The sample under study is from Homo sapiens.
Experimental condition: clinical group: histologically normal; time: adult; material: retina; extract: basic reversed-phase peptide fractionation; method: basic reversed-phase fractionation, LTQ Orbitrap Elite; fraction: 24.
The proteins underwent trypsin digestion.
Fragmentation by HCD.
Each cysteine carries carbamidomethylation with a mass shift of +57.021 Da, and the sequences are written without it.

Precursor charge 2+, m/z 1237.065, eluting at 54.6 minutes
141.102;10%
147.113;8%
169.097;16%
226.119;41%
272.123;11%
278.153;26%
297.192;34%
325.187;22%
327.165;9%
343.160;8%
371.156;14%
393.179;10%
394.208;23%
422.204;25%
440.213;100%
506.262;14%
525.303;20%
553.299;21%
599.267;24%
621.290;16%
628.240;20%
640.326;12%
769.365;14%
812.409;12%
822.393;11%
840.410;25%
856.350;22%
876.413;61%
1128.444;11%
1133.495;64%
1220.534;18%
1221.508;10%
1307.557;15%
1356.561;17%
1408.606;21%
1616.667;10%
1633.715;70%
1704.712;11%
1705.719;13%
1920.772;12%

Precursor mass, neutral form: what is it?
The m/z less the proton mass (1.00728), all multiplied by 2, is 2472.115 Da.

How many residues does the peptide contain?
Peptide length = 24 residues.

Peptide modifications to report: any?
No, none.

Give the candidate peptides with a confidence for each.
PAGVDISEAPQTSSPCPSADIDMK (99%)

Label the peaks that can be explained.
ion	m/z
a2	141.102
y1	147.113
b2	169.097
b3	226.119
internal GVD	272.123
y2	278.153
a4	297.192
b4	325.187
internal PQT	327.165
internal AGVD	343.160
internal PSAD	371.156
y3	393.179
b5-H2O	422.204
b5	440.213
y4	506.262
a6	525.303
b6	553.299
internal PSADID	599.267
y5	621.290
internal PCPSAD	628.240
b7	640.326
b8	769.365
a9	812.409
b9-H2O	822.393
b9	840.410
y8	876.413
y10	1133.495
y11	1220.534
y12	1307.557
y13	1408.606
y15	1633.715

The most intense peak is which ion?
For m/z 440.213, the assignment is b5: the first 5 residues (PAGVD), charge 1+.

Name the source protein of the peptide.
SURP and G-patch domain-containing protein 2 (SUGP2, Q8IX01), residues 760 to 783.